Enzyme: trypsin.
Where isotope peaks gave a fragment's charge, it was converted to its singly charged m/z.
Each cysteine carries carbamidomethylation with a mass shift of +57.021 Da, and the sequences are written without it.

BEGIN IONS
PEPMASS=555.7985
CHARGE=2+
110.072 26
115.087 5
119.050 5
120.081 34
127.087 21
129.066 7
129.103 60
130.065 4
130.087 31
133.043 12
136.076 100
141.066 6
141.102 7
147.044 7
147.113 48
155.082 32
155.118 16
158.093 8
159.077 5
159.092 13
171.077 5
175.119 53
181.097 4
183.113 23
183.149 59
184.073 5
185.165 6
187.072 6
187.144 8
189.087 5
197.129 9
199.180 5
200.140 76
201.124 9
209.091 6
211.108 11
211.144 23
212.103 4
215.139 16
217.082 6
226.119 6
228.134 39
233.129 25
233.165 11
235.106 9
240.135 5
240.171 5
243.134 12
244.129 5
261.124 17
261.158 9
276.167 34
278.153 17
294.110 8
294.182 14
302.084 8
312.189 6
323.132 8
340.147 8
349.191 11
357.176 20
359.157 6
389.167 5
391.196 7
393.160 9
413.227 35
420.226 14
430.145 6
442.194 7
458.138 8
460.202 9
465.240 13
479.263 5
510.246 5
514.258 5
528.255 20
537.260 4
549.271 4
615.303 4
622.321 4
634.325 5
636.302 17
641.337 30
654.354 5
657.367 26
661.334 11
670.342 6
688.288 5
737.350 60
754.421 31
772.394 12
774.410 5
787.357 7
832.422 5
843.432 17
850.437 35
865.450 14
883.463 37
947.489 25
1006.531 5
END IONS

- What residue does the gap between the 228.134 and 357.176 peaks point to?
  A difference of 129.042 is observed; it matches glutamate (E), residue mass 129.043.

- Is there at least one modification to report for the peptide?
  No, none to report.

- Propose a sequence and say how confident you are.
  #1 NLEILDTHR	99%

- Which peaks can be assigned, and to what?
  110.072 -> imm. H | 158.093 -> y1-NH3+ | 175.119 -> y1+ | 200.140 -> a2+ | 211.108 -> b2-NH3+ | 228.134 -> b2+ | 340.147 -> b3-NH3+ | 357.176 -> b3+ | 413.227 -> y3+ | 510.246 -> y4-H2O+ | 528.255 -> y4+ | 641.337 -> y5+ | 754.421 -> y6+ | 865.450 -> y7-H2O+ | 883.463 -> y7+

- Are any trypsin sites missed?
  Zero.